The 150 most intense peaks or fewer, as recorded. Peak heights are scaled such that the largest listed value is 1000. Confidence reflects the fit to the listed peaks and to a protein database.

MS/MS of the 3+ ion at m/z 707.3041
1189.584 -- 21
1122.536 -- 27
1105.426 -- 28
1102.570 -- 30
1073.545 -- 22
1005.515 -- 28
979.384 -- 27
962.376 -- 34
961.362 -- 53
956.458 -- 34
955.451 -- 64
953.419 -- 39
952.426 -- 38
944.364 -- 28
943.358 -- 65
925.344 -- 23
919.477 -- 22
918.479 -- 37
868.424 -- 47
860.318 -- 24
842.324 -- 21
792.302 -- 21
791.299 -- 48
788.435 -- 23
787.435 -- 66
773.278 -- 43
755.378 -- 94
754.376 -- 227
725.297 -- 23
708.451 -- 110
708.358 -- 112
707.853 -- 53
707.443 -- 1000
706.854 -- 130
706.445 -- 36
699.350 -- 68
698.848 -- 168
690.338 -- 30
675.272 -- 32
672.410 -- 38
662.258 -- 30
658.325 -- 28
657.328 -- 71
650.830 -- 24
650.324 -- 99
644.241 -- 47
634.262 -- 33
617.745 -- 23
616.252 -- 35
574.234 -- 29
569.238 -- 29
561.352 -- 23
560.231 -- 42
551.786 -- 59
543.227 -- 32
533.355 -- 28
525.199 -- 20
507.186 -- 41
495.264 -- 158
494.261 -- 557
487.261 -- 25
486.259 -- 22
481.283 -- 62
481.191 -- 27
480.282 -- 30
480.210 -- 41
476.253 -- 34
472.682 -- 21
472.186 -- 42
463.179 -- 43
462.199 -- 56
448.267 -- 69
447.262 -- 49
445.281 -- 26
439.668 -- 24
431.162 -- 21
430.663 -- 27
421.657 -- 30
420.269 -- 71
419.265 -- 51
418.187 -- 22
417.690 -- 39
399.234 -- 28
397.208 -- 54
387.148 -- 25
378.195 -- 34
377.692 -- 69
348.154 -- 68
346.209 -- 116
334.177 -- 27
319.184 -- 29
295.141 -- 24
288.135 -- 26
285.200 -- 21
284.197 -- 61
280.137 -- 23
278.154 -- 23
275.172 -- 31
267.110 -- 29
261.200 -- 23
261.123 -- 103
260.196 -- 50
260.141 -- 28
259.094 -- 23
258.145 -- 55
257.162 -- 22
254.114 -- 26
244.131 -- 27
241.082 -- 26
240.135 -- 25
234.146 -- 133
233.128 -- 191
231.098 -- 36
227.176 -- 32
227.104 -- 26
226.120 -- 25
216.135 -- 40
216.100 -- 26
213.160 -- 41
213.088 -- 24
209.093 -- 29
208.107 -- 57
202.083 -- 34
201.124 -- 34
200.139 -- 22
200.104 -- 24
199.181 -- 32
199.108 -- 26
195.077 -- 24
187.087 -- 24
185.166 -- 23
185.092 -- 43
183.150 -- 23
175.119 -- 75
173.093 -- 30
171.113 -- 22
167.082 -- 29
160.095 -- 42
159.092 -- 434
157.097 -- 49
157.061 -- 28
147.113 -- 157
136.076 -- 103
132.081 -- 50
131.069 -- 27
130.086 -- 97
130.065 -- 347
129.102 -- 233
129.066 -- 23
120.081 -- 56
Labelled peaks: y4 (494.261), imm(W) (159.092), y1-18 (129.102), y6 (754.376), int PY-28 (233.128), y4 isotope (495.264), y1 (147.113), y2 (234.146), imm(Y) (136.076), int PY (261.123), y1-17 (130.086), y6 isotope (755.378), y5 (657.328), y6^2+ (377.692), int PYS (348.154), y8 (955.451), int STWS (462.199), y3 (397.208), b8-18 (961.362), b6 (791.299), b5-18 (644.241), y7 (868.424), b6-18 (773.278), imm(W) isotope (160.095), b4-18 (507.186), y2-18 (216.135), a2 (231.098), y6^2+ isotope (378.195), int SN (202.083), y4-18 (476.253), y8 isotope (956.458), a5 (634.262), b5 (662.258), b9-18^2+ (574.234), int EH (267.110), int TW-28 (260.141), b7-18^2+ (430.663), b8 (979.384), b8-18^2+ (481.191), int TW (288.135), b2-18 (241.082), y3^2+ (199.108), b6-18^2+ (387.148), b7^2+ (439.668), b7-18 (860.318), b2 (259.094), b10-18^2+ (617.745), b6 isotope (792.302), b7-18^2+ isotope (431.162), b4 (525.199)
Possible peptides:
#1 EEEHHESTWSNPYPYSK - very strong
Modified residues: none | Calculated mass: 2118.8919 Da | Precursor mass error: -0.7 ppm | Cleavage: one end was not made by the enzyme

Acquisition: The analysed material came from Mus musculus. Recorded for this sample: material: kidney mitochondrial membranes; genotype: wild type; health: healthy; time: age 4-5 weeks. Digestion: trypsin. The instrument was Q Exactive HF, and the fragmentation method was HCD.